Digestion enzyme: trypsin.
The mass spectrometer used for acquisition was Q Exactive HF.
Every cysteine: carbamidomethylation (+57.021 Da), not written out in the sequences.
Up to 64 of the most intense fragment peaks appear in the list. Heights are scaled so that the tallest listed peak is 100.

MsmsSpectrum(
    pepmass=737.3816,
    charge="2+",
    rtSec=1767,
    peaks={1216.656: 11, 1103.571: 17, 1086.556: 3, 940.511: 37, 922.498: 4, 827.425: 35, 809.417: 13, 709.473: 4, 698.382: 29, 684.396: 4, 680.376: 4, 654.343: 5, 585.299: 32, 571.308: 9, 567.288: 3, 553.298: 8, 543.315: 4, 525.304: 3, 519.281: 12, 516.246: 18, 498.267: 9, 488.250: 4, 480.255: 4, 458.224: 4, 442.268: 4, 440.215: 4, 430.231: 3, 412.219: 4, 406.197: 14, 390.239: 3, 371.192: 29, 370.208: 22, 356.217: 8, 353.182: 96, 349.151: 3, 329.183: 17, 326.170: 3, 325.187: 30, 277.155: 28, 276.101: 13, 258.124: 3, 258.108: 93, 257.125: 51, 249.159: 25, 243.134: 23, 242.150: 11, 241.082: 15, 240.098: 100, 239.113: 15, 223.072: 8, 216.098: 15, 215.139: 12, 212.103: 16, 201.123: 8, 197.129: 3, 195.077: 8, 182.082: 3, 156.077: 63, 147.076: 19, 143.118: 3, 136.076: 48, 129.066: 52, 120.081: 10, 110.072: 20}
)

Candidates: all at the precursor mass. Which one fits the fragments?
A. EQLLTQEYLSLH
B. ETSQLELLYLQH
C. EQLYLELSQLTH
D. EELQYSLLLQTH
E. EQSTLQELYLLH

Option: C; peptide: EQLYLELSQLTH. Matches (b and y ions) = 5 for A, 1 for B, 12 for C, 3 for D and 3 for E.

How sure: 99%
What each peak is:
| m/z | ion |
|---|---|
| 240.098 | b(2)-H2O |
| 353.182 | b(3)-H2O |
| 258.108 | b(2) |
| 156.077 | y(1) |
| 257.125 | y(2) |
| 136.076 | imm Y |
| 940.511 | y(8) |
| 827.425 | y(7) |
| 585.299 | y(5) |
| 371.192 | b(3) |
| 698.382 | y(6) |
| 277.155 | LY internal |
| 249.159 | LY-CO internal |
| 243.134 | LE internal |
| 370.208 | y(3) |
| 110.072 | imm H |
| 516.246 | b(4)-H2O |
| 329.183 | LSQ internal |
| 1103.571 | y(9) |
| 239.113 | y(2)-H2O |
| 241.082 | b(2)-NH3 |
| 216.098 | SQ internal |
| 406.197 | YLE internal |
| 809.417 | y(7)-H2O |
| 215.139 | LT internal |
| 519.281 | LYLE internal |
| 1216.656 | y(10) |
| 242.150 | QL internal |
| 498.267 | y(4) |
| 201.123 | LS internal |
| 356.217 | LEL internal |
| 458.224 | ELSQ internal |
| 922.498 | y(8)-H2O |
| 480.255 | y(4)-H2O |
| 680.376 | y(6)-H2O |
| 442.268 | LSQL internal |
| 430.231 | SQLT internal |
| 197.129 | LT-H2O internal |
| 1086.556 | b(9)-H2O |
| 567.288 | y(5)-H2O |
| 390.239 | LYL internal |